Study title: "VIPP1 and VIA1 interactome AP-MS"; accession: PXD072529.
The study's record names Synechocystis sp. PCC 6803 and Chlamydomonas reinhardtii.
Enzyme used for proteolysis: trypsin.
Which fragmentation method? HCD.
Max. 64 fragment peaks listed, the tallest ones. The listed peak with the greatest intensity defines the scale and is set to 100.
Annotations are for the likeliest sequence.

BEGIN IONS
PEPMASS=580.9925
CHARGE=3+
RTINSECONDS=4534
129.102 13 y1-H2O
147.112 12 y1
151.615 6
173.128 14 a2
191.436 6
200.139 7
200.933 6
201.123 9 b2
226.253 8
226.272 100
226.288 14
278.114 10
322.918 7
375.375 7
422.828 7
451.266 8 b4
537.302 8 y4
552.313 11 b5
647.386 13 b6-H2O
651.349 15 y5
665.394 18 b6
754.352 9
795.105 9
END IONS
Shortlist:
* SLLHTLPTNLNYNLK (confidence 0.99)
Mods: none
Chemical formula: C79H129N21O23
Theoretical neutral mass: 1739.9570 Da
Cleavages seen: 7 of 14
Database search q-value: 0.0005
Protein: DNA-directed RNA polymerase subunit beta'' (rpoC2, Q7PCJ6)
Taxon: Chlamydomonas reinhardtii
Observed mass: 1739.956 Da